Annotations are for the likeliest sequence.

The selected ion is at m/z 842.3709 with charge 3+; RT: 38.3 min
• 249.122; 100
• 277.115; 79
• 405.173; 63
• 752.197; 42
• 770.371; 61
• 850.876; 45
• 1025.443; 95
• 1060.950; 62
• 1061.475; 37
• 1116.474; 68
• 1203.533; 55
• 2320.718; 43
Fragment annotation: y8 (770.371), y12 (1203.533), y17++ (850.876), y20++ +GYE (1025.443), y21++ +A (1060.950), b2 +FE (277.115), b3 +Q (405.173), y22-NH3++ (1116.474), a2 (249.122)
Putative IDs: {"FEQAGYETSTHATTC[Carbamidomethyl]AGDATHAAK": "90%"}
Molecular formula: C105H157N31O40S | Calculated monoisotopic mass: 2524.0925 Da | Bond coverage: 6 of 23 | From protein: Lipid kinase (BATR1942_00895, A0ABM5LTP7) | Residues: 28-51 | Neutral mass: 2524.091 Da

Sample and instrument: The origin of the sample is Bacillus atrophaeus ATCC 9372. Conditions of this sample: strain: ATCC 9372; material: spores; extract: SDS-PAGE single band, trypsin digest. The peptides come from proteins digested with trypsin. Instrument for these spectra: Q Exactive HF.